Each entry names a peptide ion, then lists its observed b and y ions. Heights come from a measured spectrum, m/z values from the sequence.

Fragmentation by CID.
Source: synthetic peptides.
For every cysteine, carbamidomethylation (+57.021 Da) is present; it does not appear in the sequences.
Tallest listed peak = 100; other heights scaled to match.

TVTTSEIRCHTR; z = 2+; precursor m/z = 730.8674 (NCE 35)
276.167 14 y2
302.171 10 b3
403.219 3 b4
413.226 31 y3
421.724 100 y6++
486.246 10 y7++
490.251 4 b5
529.762 11 y8++
573.256 75 y4
580.285 18 y9++
593.288 8 b10++
619.293 8 b6
630.809 44 y10++
643.812 26 b11++
680.344 10 y11++
842.441 29 y6
888.479 47 b8
971.484 1 y7
1048.509 17 b9
1058.516 6 y8
1159.564 3 y9
1185.568 22 b10
1260.611 7 y10
1286.616 26 b11

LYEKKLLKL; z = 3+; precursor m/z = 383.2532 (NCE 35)
132.102 3 y1
243.686 3 y4++
260.197 2 y2
277.155 9 b2
307.734 3 y5++
331.697 2 b5++
371.781 25 y6++
373.281 7 y3
406.197 4 b3
436.302 24 y7++
486.365 4 y4
508.829 21 b8++
517.834 100 y8++
534.292 1 b4
614.460 1 y5
662.387 2 b5

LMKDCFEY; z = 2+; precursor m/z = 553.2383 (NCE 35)
182.081 31 y1
245.132 19 b2
311.124 6 y2
373.227 4 b3
398.180 4 b6++
431.176 2 y6++
458.192 6 y3
462.701 67 b7++
488.254 7 b4
496.696 3 y7++
618.223 6 y4
648.284 10 b5
733.250 8 y5
795.353 29 b6
861.345 100 y6
924.395 97 b7
992.385 13 y7

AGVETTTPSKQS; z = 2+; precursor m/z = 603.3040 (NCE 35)
234.108 8 y2
357.177 6 b4
449.235 8 y4
458.225 6 b5
486.753 2 b10++
489.741 4 y9++
539.275 8 y10++
546.288 82 y5
550.783 100 b11++
559.272 19 b6
567.786 6 y11++
647.336 23 y6
660.320 18 b7
748.384 12 y7
849.431 18 y8
972.500 43 b10
978.474 6 y9
1100.558 2 b11

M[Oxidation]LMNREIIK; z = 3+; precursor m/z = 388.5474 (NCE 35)
130.602 8 y2++
147.113 11 y1
187.144 3 y3++
251.665 1 y4++
260.197 7 y2
261.127 15 b2
329.716 9 y5++
331.659 5 b5++
373.281 26 y3
396.181 3 b6++
452.258 100 y7++
452.723 63 b7++
502.324 6 y4
506.210 2 b4
508.800 33 y8++
509.265 25 b8++
662.311 1 b5
904.438 2 b7

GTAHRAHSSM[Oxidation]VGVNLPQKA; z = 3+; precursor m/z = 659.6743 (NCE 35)
218.150 6 y2
297.659 1 b6++
346.208 1 y3
366.188 10 b7++
367.172 2 b4
385.232 2 y7++
409.704 5 b8++
413.743 2 y8++
443.261 27 y4
453.220 6 b9++
463.277 2 y9++
523.274 6 b5
526.738 22 b10++
536.795 4 y10++
556.345 10 y5
576.272 25 b11++
580.311 4 y11++
594.311 12 b6
604.783 14 b12++
623.827 8 y12++
670.388 9 y6
692.356 5 y13++
711.339 45 b14++
727.875 5 y14++
731.370 15 b7
767.881 100 b15++
769.457 21 y7
805.925 11 y15++
816.407 11 b16++
818.402 2 b8
826.478 32 y8
874.455 11 y16++
880.436 71 b17++
905.434 1 b9
909.973 5 y17++
925.547 12 y9
944.484 2 b18++
1052.469 1 b10
1072.582 4 y10
1159.614 4 y11
1246.646 3 y12

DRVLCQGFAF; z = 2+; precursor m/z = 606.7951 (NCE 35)
237.123 13 y2
272.135 2 b2
371.204 2 b3
384.192 1 y3
441.213 5 y4
484.288 14 b4
488.737 16 b8++
524.256 100 b9++
569.272 7 y5
644.318 8 b5
729.302 12 y6
772.377 9 b6
829.398 5 b7
842.387 2 y7
941.455 3 y8
976.467 35 b8
1047.504 17 b9

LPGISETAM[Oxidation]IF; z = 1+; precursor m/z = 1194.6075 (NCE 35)
426.206 1 y3
468.282 2 b5
597.324 7 b6
598.291 1 y5
698.372 10 b7
727.333 2 y6
769.409 16 b8
814.365 4 y7
916.444 52 b9
984.471 9 y9
1029.529 100 b10
1081.523 13 y10

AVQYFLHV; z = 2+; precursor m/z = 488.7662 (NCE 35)
171.113 14 b2
255.145 8 y2
299.171 21 b3
368.229 8 y3
403.713 100 y6++
430.227 23 b7++
453.248 4 y7++
462.235 8 b4
515.298 14 y4
609.303 5 b5
678.361 50 y5
722.387 5 b6
806.420 42 y6
859.446 10 b7

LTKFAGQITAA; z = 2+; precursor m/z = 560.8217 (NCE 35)
215.139 16 b2
262.140 19 y3
281.173 5 b5++
343.234 21 b3
373.713 7 b7++
375.224 28 y4
430.255 88 b8++
453.756 21 y9++
480.779 86 b9++
490.302 26 b4
503.282 30 y5
504.280 30 y10++
516.298 100 b10++
618.361 14 b6
631.341 9 y7
746.420 56 b7
778.409 23 y8
859.504 67 b8
906.504 33 y9
960.551 40 b9
1007.552 5 y10